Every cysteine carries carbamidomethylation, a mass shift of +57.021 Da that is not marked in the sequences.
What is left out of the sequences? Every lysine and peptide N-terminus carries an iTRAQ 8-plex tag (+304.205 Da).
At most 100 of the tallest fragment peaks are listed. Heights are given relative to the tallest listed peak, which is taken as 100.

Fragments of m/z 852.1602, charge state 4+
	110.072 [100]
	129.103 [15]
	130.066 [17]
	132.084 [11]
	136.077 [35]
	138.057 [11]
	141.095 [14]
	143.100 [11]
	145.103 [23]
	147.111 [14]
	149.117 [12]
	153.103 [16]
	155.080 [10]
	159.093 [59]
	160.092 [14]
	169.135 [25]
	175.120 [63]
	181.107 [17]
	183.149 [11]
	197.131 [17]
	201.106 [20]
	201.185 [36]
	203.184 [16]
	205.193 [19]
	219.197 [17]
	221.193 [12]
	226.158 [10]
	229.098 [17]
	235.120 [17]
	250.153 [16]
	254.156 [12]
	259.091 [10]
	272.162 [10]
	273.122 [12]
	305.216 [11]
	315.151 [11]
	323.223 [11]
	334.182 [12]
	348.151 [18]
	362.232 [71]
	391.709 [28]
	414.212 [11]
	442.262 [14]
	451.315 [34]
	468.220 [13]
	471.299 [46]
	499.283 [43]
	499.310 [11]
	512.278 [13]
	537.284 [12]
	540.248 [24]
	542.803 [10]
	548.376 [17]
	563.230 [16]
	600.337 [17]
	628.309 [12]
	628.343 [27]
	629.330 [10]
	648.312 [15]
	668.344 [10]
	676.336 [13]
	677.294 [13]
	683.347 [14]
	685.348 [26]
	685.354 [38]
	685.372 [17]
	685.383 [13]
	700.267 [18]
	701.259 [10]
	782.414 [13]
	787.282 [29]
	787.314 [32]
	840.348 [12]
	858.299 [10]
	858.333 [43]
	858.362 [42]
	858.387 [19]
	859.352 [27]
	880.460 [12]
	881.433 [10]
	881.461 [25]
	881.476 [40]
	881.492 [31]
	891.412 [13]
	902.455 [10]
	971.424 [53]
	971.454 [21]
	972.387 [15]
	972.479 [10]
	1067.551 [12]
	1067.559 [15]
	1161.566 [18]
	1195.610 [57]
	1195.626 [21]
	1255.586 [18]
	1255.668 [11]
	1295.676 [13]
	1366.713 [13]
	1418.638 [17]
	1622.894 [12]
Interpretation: GHEGPVWQVAWAHPMYGNILASCSYDR, secure, 99%
Calculated mass: 3404.6126 Da | Matched intensity: 48% | Order not fixed by the main ion series: V9-H13, P14-M15, G17-N18, S24-D26
Annotated peaks:
- immonium H, 110.072
- b1, 362.232
- y1, 175.120
- immonium W, 159.093
- b8, 1195.610
- y8, 971.424
- a2, 471.299
- b2, 499.283
- y7, 858.333
- b6, 881.476
- b4, 685.354
- immonium Y, 136.077
- y6, 787.314
- b5++, 391.709
- b3, 628.343
- y4, 540.248
- y11, 1255.586
- y5, 700.267
- b18++, 1161.566
- internal HP, 235.120
- a3, 600.337
- y12, 1418.638
- b2++, 250.153
- internal PMYGN, 563.230
- b7, 1067.559
- b5, 782.414
- b4-H2O++, 334.182
- y2-NH3, 273.122
- b13++, 880.460
- internal VWQ, 414.212
- internal GP, 155.080
- internal LAS, 272.162

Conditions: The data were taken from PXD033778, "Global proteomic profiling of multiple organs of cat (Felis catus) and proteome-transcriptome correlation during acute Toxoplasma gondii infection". Sample species: Felis catus. Experimental condition: time: 7 days post-infection. The proteins were cleaved with trypsin. Instrument | TripleTOF 5600.